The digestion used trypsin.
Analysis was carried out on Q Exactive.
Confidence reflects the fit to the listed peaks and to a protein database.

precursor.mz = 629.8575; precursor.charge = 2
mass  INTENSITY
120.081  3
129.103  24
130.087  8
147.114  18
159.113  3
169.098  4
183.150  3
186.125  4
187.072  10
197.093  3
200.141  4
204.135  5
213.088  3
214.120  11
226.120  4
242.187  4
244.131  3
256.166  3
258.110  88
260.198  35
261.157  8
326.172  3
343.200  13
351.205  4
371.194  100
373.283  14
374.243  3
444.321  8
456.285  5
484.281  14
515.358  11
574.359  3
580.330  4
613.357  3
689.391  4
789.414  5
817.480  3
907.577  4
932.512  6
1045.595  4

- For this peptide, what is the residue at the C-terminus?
  The residue is lysine (K).

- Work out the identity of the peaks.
  147.114 is y1, 261.157 is y2, 374.243 is y3, 574.359 is y5, 689.391 is y6, 817.480 is y7, 932.512 is y8, 1045.595 is y9, 580.330 is y10²⁺, 214.120 is b2, 129.103 is y1-H2O, 130.087 is y1-NH3, 244.131 is y2-NH3, 197.093 is b2-NH3, 186.125 is a2

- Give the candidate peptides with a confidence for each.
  {"VNLDKDSILNK": "99%"}

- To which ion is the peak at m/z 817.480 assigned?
  What appears at m/z 817.480 is y7, namely the last 7 residues (KDSILNK), charge 1+.

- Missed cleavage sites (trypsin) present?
  The count is 1, after K5.